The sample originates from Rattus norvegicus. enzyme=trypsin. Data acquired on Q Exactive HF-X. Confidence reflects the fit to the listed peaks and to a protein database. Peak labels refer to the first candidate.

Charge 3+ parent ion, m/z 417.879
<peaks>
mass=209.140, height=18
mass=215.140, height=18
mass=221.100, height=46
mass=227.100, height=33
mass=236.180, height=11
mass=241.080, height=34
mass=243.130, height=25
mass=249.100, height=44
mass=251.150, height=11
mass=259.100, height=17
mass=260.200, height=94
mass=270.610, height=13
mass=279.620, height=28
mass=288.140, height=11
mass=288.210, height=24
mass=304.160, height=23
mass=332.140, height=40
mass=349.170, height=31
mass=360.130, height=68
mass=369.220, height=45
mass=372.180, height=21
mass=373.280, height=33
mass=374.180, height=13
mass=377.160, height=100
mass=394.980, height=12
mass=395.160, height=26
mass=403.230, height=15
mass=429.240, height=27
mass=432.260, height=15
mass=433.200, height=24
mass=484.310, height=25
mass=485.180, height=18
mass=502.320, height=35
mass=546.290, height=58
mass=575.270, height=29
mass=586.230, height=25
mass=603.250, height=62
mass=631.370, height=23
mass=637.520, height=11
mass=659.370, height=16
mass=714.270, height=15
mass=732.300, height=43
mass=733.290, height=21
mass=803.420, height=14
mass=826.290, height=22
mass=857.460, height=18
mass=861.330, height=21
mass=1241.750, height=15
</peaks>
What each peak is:
260.20: y2
373.28: y3
502.32: y4
631.37: y5
857.46: y7
429.24: y7^2
395.16: b3
484.31: y4-H2O
241.08: b2-NH3
377.16: b3-H2O
603.25: b5-H2O
732.30: b6-H2O
733.29: b6-NH3
861.33: b7-H2O
227.10: PE internal
Peptide candidates:
#1 EQHPEEELIK (prob. 99%)
Elemental formula: C54H86N14O20 | Backbone bonds with an ion: 5 of 9 | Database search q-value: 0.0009 | Measured neutral mass: 1250.615 Da | Residues the ladder does not order: E1-H3, P4-E5, I9-K10